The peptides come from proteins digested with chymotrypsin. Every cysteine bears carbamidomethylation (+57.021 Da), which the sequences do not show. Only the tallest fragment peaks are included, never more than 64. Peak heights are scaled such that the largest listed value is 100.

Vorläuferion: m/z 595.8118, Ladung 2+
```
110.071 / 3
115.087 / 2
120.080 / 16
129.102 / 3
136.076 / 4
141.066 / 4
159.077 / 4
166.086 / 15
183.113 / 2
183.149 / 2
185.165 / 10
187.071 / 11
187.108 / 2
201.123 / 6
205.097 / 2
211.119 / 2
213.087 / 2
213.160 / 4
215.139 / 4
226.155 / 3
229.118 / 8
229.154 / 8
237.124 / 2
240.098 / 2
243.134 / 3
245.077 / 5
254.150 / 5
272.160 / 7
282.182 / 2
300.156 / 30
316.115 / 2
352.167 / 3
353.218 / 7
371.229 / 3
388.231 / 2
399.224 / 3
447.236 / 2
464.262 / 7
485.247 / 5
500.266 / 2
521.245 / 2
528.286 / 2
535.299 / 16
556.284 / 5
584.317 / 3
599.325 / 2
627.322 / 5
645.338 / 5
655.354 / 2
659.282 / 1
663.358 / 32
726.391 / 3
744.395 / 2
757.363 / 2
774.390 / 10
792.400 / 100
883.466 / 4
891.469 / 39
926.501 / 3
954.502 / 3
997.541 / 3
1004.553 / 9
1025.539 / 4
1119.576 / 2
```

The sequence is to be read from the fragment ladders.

Neutral mass 1189.609 Da (precursor m/z 595.8118, 2+).

y series, C-terminal end first, starting from the mass of water plus a proton (19.018):
y1 166.086: +147.068 = F
y2 237.124: +71.038 = A
y4 464.262: +227.138 = a gap, perhaps A + R, or L/I + N, or Q + V
y5 535.299: +71.037 = A
y6 663.358: +128.059 = Q
y7 792.400: +129.042 = E
y8 891.469: +99.069 = V
y9 1004.553: +113.084 = L/I
y10 1119.576: +115.023 = D
Interval from the last y ion to the full peptide (MH+): 71.04 = A

b ions in order from the N-terminus, measured from a proton (1.007):
b(n) 187.071: +186.064 = a gap, perhaps W, or A + D, or E + G
b(n) 300.156: +113.085 = L/I
b(n) 399.224: +99.068 = V
b(n) 883.466: +484.242 = an unresolved gap
b(n) 954.502: +71.036 = A
b(n) 1025.539: +71.037 = A
Remaining mass between the last b ion and MH+ - H2O: 147.07 = F

Given the precursor mass, the b ion at 883.466 and the y ion at 464.262 break bonds that are 156.10 apart: R

ADLVEQARAAF, calculated mass 1189.609 Da, is the peptide that was matched. Note that the steps do not separate L from I.

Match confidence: almost certain, 99%
Assignments: 792.400 -> y7, 891.469 -> y8, 663.358 -> y6, 300.156 -> b3, 120.080 -> imm. F, 535.299 -> y5, 166.086 -> y1, 187.071 -> b2, 774.390 -> y7-H2O, 185.165 -> LV-CO internal, 1004.553 -> y9, 229.118 -> DL internal, 464.262 -> y4, 272.160 -> a3, 201.123 -> DL-CO internal, 485.247 -> EQAR internal, 883.466 -> b8, 213.160 -> LV internal, 1025.539 -> b10, 159.077 -> a2, 371.229 -> a4, 997.541 -> a10, 399.224 -> b4, 954.502 -> b9, 926.501 -> a9, 447.236 -> y4-NH3, 1119.576 -> y10, 237.124 -> y2